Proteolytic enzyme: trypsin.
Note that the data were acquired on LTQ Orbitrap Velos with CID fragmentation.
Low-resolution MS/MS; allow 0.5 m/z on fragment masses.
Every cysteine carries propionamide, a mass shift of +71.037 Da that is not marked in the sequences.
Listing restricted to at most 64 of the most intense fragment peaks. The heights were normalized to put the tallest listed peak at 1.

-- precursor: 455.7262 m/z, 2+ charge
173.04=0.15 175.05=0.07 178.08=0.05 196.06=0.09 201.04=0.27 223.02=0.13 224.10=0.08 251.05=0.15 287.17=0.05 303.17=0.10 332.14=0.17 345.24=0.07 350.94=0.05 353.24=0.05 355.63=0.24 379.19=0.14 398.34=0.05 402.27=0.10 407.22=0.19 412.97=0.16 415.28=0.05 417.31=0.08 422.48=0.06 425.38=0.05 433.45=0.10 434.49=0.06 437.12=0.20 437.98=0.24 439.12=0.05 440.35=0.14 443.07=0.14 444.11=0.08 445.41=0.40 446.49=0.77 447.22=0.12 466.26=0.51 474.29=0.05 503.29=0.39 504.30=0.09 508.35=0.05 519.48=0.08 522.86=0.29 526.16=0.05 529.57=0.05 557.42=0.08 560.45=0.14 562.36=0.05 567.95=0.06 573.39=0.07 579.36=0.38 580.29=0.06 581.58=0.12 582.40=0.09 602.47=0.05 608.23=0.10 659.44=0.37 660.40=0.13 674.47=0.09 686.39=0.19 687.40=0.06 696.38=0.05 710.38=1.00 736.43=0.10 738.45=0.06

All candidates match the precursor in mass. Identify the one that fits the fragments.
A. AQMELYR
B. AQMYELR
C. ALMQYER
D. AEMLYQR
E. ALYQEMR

The peptide is AEMLYQR (D).

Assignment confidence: fairly high, 95%
Peak assignments: 175.05 y1 +R; 303.17 y2 +Q; 466.26 y3 +Y; 579.36 y4 +L; 710.38 y5 +M; 201.04 b2 +AE; 332.14 b3 +M; 445.41 b4 +L; 608.23 b5 +Y; 736.43 b6 +Q; 562.36 y4-NH3; 173.04 a2; 446.49 p-H2O++